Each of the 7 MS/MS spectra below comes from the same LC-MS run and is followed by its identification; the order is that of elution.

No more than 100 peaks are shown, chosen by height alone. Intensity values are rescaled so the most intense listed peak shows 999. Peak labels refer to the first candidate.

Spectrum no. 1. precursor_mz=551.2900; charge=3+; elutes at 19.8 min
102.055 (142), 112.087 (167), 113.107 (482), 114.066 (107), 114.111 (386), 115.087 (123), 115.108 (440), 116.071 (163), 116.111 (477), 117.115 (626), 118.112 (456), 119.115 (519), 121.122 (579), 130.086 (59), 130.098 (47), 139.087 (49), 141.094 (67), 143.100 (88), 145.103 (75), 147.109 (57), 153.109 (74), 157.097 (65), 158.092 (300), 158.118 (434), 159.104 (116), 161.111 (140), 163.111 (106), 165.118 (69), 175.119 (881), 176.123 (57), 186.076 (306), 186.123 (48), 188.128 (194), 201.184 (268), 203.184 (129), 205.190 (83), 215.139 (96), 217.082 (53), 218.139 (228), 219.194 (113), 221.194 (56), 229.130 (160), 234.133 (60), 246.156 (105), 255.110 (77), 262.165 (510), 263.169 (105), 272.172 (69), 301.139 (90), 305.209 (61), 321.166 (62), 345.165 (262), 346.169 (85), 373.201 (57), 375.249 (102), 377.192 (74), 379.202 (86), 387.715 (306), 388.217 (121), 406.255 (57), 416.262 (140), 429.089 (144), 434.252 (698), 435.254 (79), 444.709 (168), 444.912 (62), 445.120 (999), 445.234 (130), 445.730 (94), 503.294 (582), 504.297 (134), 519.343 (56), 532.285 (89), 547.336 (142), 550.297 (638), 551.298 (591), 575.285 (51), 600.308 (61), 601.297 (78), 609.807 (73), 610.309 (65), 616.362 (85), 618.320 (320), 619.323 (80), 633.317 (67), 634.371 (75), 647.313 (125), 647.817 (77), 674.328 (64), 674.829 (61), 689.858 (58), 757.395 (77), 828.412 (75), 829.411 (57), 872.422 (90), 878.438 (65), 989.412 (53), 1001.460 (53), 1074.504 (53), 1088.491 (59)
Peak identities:
175.119 → y(1)
246.156 → y(2)
416.262 → y(4)
503.294 → y(5)
618.320 → y(6)
387.715 → y(7) 2+
609.807 → y(11) 2+
434.252 → b(1)
547.336 → b(2)
634.371 → b(3)
878.438 → b(5)
575.285 → b(7) 2+
647.313 → b(9) 2+
158.092 → y(1)-NH3
229.130 → y(2)-NH3
600.308 → y(6)-H2O
601.297 → y(6)-NH3
757.395 → y(7)-NH3
379.202 → y(7)-NH3 2+
872.422 → y(8)-NH3
1001.460 → y(9)-NH3
1088.491 → y(10)-NH3
616.362 → b(3)-H2O
406.255 → a(1)
519.343 → a(2)
551.298 → precursor 3+
217.082 → int. SE
102.055 → Imm-E
112.087 → Imm-R-NH3
305.209 → tag ion
113.107 → tag reporter
114.111 → tag reporter
115.108 → tag reporter
116.111 → tag reporter
117.115 → tag reporter
118.112 → tag reporter
119.115 → tag reporter
121.122 → tag reporter
176.123 → y(1) iso1
388.217 → y(7) 2+ iso1
435.254 → b(1) iso1
504.297 → y(5) iso1
610.309 → y(11) 2+ iso1
619.323 → y(6) iso1
647.817 → b(9) 2+ iso1
Best match: (+304.21)-ELSEDRDSGIAR
Conf.: secure, 99%
Mods: an iTRAQ 8-plex tag on the N-terminus
Formula: C60[13C]7H114N21[15N]O26
Calculated monoisotopic mass: 1650.8480 Da
Precursor neutral mass: 1650.848 Da

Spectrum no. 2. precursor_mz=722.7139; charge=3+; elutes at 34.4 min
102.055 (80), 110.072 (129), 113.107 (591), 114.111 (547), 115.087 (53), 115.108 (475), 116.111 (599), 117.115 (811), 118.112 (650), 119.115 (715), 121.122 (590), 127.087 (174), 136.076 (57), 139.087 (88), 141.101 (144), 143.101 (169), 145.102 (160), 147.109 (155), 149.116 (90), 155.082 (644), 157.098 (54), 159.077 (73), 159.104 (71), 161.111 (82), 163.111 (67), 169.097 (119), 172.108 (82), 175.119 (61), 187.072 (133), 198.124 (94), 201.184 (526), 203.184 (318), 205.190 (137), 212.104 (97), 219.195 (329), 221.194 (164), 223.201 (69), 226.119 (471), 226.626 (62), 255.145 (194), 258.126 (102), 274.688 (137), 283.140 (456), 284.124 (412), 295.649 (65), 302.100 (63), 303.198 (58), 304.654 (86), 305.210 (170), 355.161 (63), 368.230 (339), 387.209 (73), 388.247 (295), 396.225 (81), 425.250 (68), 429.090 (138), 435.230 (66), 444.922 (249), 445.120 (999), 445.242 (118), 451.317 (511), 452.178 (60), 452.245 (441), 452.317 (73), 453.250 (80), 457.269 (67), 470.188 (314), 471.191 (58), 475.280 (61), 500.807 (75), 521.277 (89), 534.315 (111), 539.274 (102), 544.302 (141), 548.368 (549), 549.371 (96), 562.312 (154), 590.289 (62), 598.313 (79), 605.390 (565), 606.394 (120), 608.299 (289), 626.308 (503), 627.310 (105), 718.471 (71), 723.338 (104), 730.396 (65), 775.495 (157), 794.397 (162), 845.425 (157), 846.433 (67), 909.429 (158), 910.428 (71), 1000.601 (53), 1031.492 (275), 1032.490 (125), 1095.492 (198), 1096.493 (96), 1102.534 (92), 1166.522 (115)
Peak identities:
451.317 → y(1)
548.368 → y(2)
274.688 → y(2) 2+
605.390 → y(3)
303.198 → y(3) 2+
718.471 → y(4)
775.495 → y(5)
388.247 → y(5) 2+
1000.601 → y(8)
500.807 → y(8) 2+
452.245 → b(1)
539.274 → b(2)
626.308 → b(3)
794.397 → b(5)
909.429 → b(6)
1095.492 → b(8)
1166.522 → b(9)
475.280 → b(2)-CH4SO
562.312 → b(3)-CH4SO
608.299 → b(3)-H2O
730.396 → b(5)-CH4SO
845.425 → b(6)-CH4SO
1031.492 → b(8)-CH4SO
1102.534 → b(9)-CH4SO
598.313 → a(3)
226.119 → int. APG
283.140 → int. PGAG
284.124 → int. PAD
302.100 → int. DAD
355.161 → int. PADA
396.225 → int. PGAGL
453.250 → int. PGAGLG
470.188 → int. PADAD
305.210 → tag ion
113.107 → tag reporter
114.111 → tag reporter
115.108 → tag reporter
116.111 → tag reporter
117.115 → tag reporter
118.112 → tag reporter
119.115 → tag reporter
121.122 → tag reporter
452.317 → y(1) iso1
471.191 → int. PADAD iso1
549.371 → y(2) iso1
606.394 → y(3) iso1
627.310 → b(3) iso1
846.433 → b(6)-CH4SO iso1
910.428 → b(6) iso1
1032.490 → b(8)-CH4SO iso1
1096.493 → b(8) iso1
Best match: (+304.21)-M(+15.99)SSPADADAPGAGLGPK(+304.21)
Conf.: secure, 99%
Mods: an iTRAQ 8-plex tag on the N-terminus, oxidation on M1 and an iTRAQ 8-plex tag on K17
Formula: C78[13C]14H152N24[15N]2O31S
Calculated monoisotopic mass: 2165.1248 Da
Precursor neutral mass: 2165.120 Da

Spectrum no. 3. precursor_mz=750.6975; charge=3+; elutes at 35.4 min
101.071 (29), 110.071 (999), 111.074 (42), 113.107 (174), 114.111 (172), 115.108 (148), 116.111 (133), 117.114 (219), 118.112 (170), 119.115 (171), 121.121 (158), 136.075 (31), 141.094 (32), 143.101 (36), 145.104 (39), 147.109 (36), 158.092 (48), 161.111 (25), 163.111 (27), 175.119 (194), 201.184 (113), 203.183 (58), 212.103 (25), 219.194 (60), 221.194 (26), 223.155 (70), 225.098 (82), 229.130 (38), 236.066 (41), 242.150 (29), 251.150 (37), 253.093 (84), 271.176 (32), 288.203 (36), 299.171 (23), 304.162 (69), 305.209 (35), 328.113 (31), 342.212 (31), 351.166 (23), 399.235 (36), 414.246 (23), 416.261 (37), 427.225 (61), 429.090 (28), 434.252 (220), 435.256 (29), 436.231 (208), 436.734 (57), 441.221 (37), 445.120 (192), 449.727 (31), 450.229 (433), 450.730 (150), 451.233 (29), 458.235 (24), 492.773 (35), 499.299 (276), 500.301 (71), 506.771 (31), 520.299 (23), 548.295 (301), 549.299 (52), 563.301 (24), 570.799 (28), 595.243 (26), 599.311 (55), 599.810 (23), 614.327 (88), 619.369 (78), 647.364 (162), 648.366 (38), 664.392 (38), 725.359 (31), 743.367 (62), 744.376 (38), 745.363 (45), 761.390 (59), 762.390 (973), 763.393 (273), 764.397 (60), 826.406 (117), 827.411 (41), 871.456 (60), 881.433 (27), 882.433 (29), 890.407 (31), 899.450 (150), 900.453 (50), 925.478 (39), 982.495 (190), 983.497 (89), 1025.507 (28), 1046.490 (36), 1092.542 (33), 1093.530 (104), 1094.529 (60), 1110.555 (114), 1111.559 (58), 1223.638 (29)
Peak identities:
175.119 → y(1)
288.203 → y(2)
416.261 → y(3)
563.301 → y(4)
434.252 → b(1)
548.295 → b(2)
647.364 → b(3)
762.390 → b(4)
899.450 → b(5)
450.229 → b(5) 2+
506.771 → b(6) 2+
570.799 → b(7) 2+
599.311 → b(8) 2+
158.092 → y(1)-NH3
271.176 → y(2)-NH3
399.235 → y(3)-NH3
499.299 → y(4)-CH4SO
614.327 → y(5)-CH4SO
743.367 → y(6)-CH4SO
890.407 → y(7)-CH4SO
1046.490 → y(9)-CH4SO
745.363 → b(4)-NH3
881.433 → b(5)-H2O
882.433 → b(5)-NH3
441.221 → b(5)-H2O 2+
520.299 → a(2)
619.369 → a(3)
871.456 → a(5)
223.155 → int. HI-CO
225.098 → int. DH-CO
242.150 → int. IQ
251.150 → int. HI
253.093 → int. DH
299.171 → int. IQG
436.231 → int. HIQG
101.071 → Imm-Q
110.071 → Imm-H
305.209 → tag ion
113.107 → tag reporter
114.111 → tag reporter
115.108 → tag reporter
116.111 → tag reporter
117.114 → tag reporter
118.112 → tag reporter
119.115 → tag reporter
121.121 → tag reporter
111.074 → Imm-H iso1
435.256 → b(1) iso1
450.730 → b(5) 2+ iso1
451.233 → b(5) 2+ iso2
500.301 → y(4)-CH4SO iso1
549.299 → b(2) iso1
599.810 → b(8) 2+ iso1
648.366 → b(3) iso1
744.376 → y(6)-CH4SO iso1
763.393 → b(4) iso1
764.397 → b(4) iso2
900.453 → b(5) iso1
Best match: (+304.21)-ENVDHIQGVM(+15.99)EDM(+15.99)QLR
Conf.: secure, 99%
Mods: an iTRAQ 8-plex tag on the N-terminus, oxidation on M10 and oxidation on M13
Formula: C85[13C]7H152N27[15N]O33S2
Calculated monoisotopic mass: 2249.0723 Da
Precursor neutral mass: 2249.071 Da

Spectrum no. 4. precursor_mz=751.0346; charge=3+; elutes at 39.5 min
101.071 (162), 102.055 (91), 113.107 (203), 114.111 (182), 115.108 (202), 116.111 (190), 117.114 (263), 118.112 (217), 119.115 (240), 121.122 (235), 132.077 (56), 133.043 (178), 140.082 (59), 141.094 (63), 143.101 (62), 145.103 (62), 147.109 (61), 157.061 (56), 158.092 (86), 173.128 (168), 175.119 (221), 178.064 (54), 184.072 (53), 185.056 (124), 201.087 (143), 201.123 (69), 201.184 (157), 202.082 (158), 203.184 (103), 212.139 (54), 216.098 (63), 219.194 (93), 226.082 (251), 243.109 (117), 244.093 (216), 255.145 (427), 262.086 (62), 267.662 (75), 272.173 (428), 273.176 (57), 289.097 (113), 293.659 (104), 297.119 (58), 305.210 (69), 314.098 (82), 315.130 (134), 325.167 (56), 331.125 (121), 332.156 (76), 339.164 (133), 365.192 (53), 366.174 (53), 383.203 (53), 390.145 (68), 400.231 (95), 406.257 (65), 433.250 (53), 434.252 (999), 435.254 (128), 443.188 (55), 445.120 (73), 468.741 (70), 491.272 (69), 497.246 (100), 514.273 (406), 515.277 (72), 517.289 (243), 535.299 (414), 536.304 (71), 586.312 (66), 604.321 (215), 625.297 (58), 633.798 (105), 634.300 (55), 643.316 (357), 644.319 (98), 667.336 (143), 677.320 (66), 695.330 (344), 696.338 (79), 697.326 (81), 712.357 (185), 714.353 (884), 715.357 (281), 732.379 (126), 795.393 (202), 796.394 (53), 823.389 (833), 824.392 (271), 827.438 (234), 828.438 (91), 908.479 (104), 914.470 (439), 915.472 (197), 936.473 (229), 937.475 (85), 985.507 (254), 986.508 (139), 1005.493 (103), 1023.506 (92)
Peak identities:
175.119 → y(1)
272.173 → y(2)
400.231 → y(3)
514.273 → y(4)
643.316 → y(5)
714.353 → y(6)
827.438 → y(7)
914.470 → y(8)
985.507 → y(9)
434.252 → b(1)
535.299 → b(2)
695.330 → b(3)
823.389 → b(4)
936.473 → b(5)
1023.506 → b(6)
158.092 → y(1)-NH3
255.145 → y(2)-NH3
383.203 → y(3)-NH3
497.246 → y(4)-NH3
697.326 → y(6)-NH3
517.289 → b(2)-H2O
677.320 → b(3)-H2O
1005.493 → b(6)-H2O
406.257 → a(1)
667.336 → a(3)
795.393 → a(4)
908.479 → a(5)
173.128 → int. LS-CO
184.072 → int. SN-H2O
201.087 → int. EA
201.123 → int. LS
202.082 → int. SN
216.098 → int. NE-CO
226.082 → int. NE-H2O
243.109 → int. NQ
244.093 → int. NE
262.086 → int. TC(+57.02)
289.097 → int. C(+57.02)Q
297.119 → int. NEA-H2O
315.130 → int. NEA
331.125 → int. SNE
390.145 → int. TC(+57.02)Q
443.188 → int. AENQ
101.071 → Imm-Q
102.055 → Imm-E
133.043 → Imm-C(cam)
305.210 → tag ion
113.107 → tag reporter
114.111 → tag reporter
115.108 → tag reporter
116.111 → tag reporter
117.114 → tag reporter
118.112 → tag reporter
119.115 → tag reporter
121.122 → tag reporter
273.176 → y(2) iso1
435.254 → b(1) iso1
515.277 → y(4) iso1
536.304 → b(2) iso1
644.319 → y(5) iso1
696.338 → b(3) iso1
715.357 → y(6) iso1
796.394 → a(4) iso1
824.392 → b(4) iso1
828.438 → y(7) iso1
915.472 → y(8) iso1
937.475 → b(5) iso1
986.508 → y(9) iso1
Best match: (+304.21)-ETC(+57.02)QLSNEASIAENQPR
Conf.: secure, 99%
Mods: an iTRAQ 8-plex tag on the N-terminus and carbamidomethylation on C3
Formula: C84[13C]7H151N28[15N]O35S
Calculated monoisotopic mass: 2250.0853 Da
Precursor neutral mass: 2250.082 Da

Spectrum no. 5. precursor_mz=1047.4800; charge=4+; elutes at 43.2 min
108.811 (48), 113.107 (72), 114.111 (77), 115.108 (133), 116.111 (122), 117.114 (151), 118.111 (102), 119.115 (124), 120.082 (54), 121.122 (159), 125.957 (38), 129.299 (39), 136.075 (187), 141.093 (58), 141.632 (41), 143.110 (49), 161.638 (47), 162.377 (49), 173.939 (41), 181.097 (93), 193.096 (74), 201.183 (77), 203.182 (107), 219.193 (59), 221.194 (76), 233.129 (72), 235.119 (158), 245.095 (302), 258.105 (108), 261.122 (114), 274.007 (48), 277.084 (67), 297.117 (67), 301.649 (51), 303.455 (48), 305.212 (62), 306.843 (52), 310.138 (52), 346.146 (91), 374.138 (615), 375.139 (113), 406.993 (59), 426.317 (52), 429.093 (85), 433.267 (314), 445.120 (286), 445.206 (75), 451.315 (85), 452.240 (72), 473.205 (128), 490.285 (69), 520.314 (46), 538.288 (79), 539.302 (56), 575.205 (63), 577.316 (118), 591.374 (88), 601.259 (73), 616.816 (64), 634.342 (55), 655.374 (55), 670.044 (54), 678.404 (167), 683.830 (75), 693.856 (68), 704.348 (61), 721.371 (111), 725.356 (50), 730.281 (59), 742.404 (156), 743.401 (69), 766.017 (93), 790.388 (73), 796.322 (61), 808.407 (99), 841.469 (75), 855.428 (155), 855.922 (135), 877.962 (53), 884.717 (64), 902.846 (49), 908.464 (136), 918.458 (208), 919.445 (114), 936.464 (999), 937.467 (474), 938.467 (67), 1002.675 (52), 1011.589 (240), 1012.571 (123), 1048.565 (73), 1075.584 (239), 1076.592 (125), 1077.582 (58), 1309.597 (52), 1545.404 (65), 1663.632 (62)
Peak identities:
451.315 → y(1)
655.374 → y(3)
742.404 → y(4)
841.469 → y(5)
1075.584 → y(7)
538.288 → y(7) 2+
725.356 → y(11) 2+
855.428 → y(13) 2+
433.267 → b(1)
490.285 → b(2)
577.316 → b(3)
634.342 → b(4)
721.371 → b(5)
808.407 → b(6)
936.464 → b(7)
1309.597 → b(10)
591.374 → y(3)-CH4SO
678.404 → y(4)-CH4SO
1011.589 → y(7)-CH4SO
704.348 → b(5)-NH3
790.388 → b(6)-H2O
918.458 → b(7)-H2O
919.445 → b(7)-NH3
908.464 → a(7)
374.138 → int. PM(+15.99)E
473.205 → int. PM(+15.99)EV
601.259 → int. PM(+15.99)EVQ
136.075 → Imm-Y
305.212 → tag ion
113.107 → tag reporter
114.111 → tag reporter
115.108 → tag reporter
116.111 → tag reporter
117.114 → tag reporter
118.111 → tag reporter
119.115 → tag reporter
121.122 → tag reporter
375.139 → int. PM(+15.99)E iso1
743.401 → y(4) iso1
855.922 → y(13) 2+ iso1
937.467 → b(7) iso1
938.467 → b(7) iso2
1076.592 → y(7) iso1
1077.582 → y(7) iso2
Best match: (+304.21)-QGSGSSQPM(+15.99)EVQEGYGFGTDDPYSSAEPHVSGM(+15.99)K(+304.21)
Conf.: probable, 90%
Mods: an iTRAQ 8-plex tag on the N-terminus, oxidation on M9, oxidation on M33 and an iTRAQ 8-plex tag on K34
Formula: C163[13C]14H268N46[15N]2O65S2
Calculated monoisotopic mass: 4185.8993 Da
Precursor neutral mass: 4185.891 Da

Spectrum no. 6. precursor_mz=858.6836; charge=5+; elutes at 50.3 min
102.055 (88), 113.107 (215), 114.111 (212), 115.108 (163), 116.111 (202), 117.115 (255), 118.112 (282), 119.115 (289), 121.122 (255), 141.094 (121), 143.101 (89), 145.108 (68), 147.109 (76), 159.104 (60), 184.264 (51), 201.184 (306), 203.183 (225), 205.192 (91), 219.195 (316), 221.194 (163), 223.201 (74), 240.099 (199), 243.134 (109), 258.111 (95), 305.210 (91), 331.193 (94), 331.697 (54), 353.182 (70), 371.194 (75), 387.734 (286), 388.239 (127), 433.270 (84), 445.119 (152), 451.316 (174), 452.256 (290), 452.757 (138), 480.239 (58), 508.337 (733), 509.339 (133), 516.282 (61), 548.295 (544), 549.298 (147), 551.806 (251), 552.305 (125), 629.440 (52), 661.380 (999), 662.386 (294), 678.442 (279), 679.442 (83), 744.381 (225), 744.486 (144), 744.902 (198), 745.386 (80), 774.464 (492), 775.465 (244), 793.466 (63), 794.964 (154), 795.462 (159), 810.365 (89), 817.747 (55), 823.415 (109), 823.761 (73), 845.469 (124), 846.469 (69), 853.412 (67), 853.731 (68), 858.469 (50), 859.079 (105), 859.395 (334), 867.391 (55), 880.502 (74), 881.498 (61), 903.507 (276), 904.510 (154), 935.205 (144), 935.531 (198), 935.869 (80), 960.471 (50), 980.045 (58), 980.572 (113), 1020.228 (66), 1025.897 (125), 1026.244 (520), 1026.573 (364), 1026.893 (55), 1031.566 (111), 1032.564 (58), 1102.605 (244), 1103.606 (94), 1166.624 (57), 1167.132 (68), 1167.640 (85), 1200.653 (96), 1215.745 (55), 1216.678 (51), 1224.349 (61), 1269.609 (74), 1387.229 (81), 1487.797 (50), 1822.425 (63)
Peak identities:
451.316 → y(1)
508.337 → y(2)
678.442 → y(4)
433.270 → b(2)
548.295 → b(3)
661.380 → b(4)
774.464 → b(5)
903.507 → b(6)
1031.566 → b(7)
1102.605 → b(8)
935.205 → b(18) 3+
353.182 → int. LEQ-H2O
371.194 → int. LEQ
480.239 → int. PPGVE
845.469 → int. PEEGK(+304.21)
102.055 → Imm-E
305.210 → tag ion
113.107 → tag reporter
114.111 → tag reporter
115.108 → tag reporter
116.111 → tag reporter
117.115 → tag reporter
118.112 → tag reporter
119.115 → tag reporter
121.122 → tag reporter
509.339 → y(2) iso1
549.298 → b(3) iso1
662.386 → b(4) iso1
679.442 → y(4) iso1
775.465 → b(5) iso1
846.469 → int. PEEGK(+304.21) iso1
904.510 → b(6) iso1
935.531 → b(18) 3+ iso1
935.869 → b(18) 3+ iso2
1032.564 → b(7) iso1
1103.606 → b(8) iso1
Best match: (+304.21)-GADILEQALPVK(+304.21)DPEEGK(+304.21)PPGVEQSNGLGK(+304.21)
Conf.: probable, 90%
Mods: an iTRAQ 8-plex tag on the N-terminus, an iTRAQ 8-plex tag on K12, an iTRAQ 8-plex tag on K18 and an iTRAQ 8-plex tag on K30
Formula: C161[13C]28H314N48[15N]4O59
Calculated monoisotopic mass: 4288.3989 Da
Precursor neutral mass: 4288.382 Da

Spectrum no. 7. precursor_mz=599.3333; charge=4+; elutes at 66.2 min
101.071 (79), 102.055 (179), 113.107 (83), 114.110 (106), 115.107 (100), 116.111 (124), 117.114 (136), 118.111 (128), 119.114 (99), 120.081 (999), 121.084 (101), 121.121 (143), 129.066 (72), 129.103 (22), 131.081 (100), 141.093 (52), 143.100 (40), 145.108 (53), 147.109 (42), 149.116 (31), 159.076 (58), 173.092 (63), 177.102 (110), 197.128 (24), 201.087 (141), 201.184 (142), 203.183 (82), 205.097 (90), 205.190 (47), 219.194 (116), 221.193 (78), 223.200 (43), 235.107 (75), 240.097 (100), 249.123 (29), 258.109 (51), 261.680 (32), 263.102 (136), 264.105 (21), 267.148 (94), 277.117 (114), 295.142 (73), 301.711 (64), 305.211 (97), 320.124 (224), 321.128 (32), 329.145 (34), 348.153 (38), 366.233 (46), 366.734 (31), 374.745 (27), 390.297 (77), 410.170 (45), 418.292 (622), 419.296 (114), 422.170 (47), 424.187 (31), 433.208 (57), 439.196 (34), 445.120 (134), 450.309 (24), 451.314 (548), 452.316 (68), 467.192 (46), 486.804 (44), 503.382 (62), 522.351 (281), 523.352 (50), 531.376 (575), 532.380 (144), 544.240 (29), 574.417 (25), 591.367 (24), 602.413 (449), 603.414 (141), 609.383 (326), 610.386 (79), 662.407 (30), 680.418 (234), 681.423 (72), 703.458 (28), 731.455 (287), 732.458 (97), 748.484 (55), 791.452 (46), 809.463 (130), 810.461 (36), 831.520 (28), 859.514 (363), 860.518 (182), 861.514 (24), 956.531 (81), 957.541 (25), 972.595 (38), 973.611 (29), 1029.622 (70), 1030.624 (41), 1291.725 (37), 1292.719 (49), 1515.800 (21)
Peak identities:
451.314 → y(1)
522.351 → y(2)
261.680 → y(2) 2+
609.383 → y(3)
680.418 → y(4)
809.463 → y(5)
956.531 → y(6)
418.292 → b(1)
531.376 → b(2)
602.413 → b(3)
731.455 → b(4)
859.514 → b(5)
972.595 → b(6)
1029.622 → b(7)
1291.725 → b(9)
591.367 → y(3)-H2O
662.407 → y(4)-H2O
791.452 → y(5)-H2O
390.297 → a(1)
503.382 → a(2)
574.417 → a(3)
703.458 → a(4)
831.520 → a(5)
131.081 → int. AS-CO
159.076 → int. AS
173.092 → int. AE-CO
177.102 → int. GF-CO
201.087 → int. AE
205.097 → int. GF
235.107 → int. FD-CO
240.097 → int. EQ-H2O
249.123 → int. FE-CO
258.109 → int. EQ
263.102 → int. FD
267.148 → int. FF-CO
277.117 → int. FE
295.142 → int. FF
320.124 → int. GFD
329.145 → int. AEQ
348.153 → int. FEA
410.170 → int. FDF
424.187 → int. FFE
433.208 → int. LGFD
467.192 → int. GFDF
101.071 → Imm-Q
102.055 → Imm-E
305.211 → tag ion
113.107 → tag reporter
114.110 → tag reporter
115.107 → tag reporter
116.111 → tag reporter
117.114 → tag reporter
118.111 → tag reporter
119.114 → tag reporter
121.121 → tag reporter
264.105 → int. FD iso1
321.128 → int. GFD iso1
419.296 → b(1) iso1
452.316 → y(1) iso1
523.352 → y(2) iso1
532.380 → b(2) iso1
603.414 → b(3) iso1
610.386 → y(3) iso1
681.423 → y(4) iso1
732.458 → b(4) iso1
810.461 → y(5) iso1
860.518 → b(5) iso1
861.514 → b(5) iso2
957.541 → y(6) iso1
973.611 → b(6) iso1
1030.624 → b(7) iso1
1292.719 → b(9) iso1
Best match: (+304.21)-LLAEQLGFDFFEASAK(+304.21)
Conf.: secure, 99%
Mods: an iTRAQ 8-plex tag on the N-terminus and an iTRAQ 8-plex tag on K16
Formula: C98[13C]14H172N24[15N]2O31
Calculated monoisotopic mass: 2393.3092 Da
Precursor neutral mass: 2393.304 Da

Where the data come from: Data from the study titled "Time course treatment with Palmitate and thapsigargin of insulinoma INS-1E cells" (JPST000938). The material is from Rattus rattus. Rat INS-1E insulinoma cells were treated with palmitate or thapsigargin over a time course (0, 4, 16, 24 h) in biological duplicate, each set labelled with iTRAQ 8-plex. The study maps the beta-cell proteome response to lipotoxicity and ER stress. Sample details: material: INS-1E insulinoma cells; strain: INS-1E. Proteolysis was carried out with trypsin. Peptides were fragmented with HCD and the spectra were recorded on LTQ Orbitrap Velos.